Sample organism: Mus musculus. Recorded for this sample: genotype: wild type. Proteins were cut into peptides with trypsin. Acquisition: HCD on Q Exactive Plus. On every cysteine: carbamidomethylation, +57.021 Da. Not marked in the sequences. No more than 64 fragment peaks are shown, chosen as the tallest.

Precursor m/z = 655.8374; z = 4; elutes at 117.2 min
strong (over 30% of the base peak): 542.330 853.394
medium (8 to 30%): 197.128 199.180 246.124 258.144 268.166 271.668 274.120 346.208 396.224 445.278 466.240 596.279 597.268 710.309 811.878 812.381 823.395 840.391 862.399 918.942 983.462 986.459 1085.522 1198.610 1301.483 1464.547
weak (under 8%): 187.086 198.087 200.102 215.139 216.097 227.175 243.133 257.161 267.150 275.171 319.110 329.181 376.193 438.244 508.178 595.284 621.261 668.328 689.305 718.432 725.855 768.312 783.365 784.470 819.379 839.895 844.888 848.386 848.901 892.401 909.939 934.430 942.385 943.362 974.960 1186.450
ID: GSALHEDIYVLHDN(deam)GTLEIPVAQK (prob. 98%)
PTMs: deamidation on N14
Calculated monoisotopic mass: 2619.3180 Da
Mass error: +0.9 ppm
Share of listed intensity explained: 68%
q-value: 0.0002
From protein: Neuronal cell adhesion molecule (Nrcam, Q810U4)
Position in protein: 488-511
Protein's organism: Mus musculus
Neutral mass: 2619.320 Da
Order not shown by the fragments: G1-A3, H12-D13, Q23-K24
Peak identities: {"internal PV": 197.13, "b3-H2O": 198.09, "internal AQ": 200.10, "internal TL": 215.14, "b3": 216.10, "internal LE": 243.13, "y2-H2O": 257.16, "y2-NH3": 258.14, "internal PVA": 268.17, "y5^2": 271.67, "y2": 275.17, "b4": 329.18, "y3": 346.21, "internal PVAQ": 396.22, "a5": 438.24, "y4": 445.28, "b5": 466.24, "y5": 542.33, "b6": 595.28, "b7": 710.31, "b13^2": 725.86, "b14^2": 783.37, "b15^2": 811.88, "b15^2 isotope": 812.38, "b8": 823.40, "b16-H2O^2": 853.39, "b16^2": 862.40, "b17-H2O^2": 909.94, "b17^2": 918.94, "b18^2": 983.46, "b9": 986.46, "b10": 1085.52, "b11": 1198.61}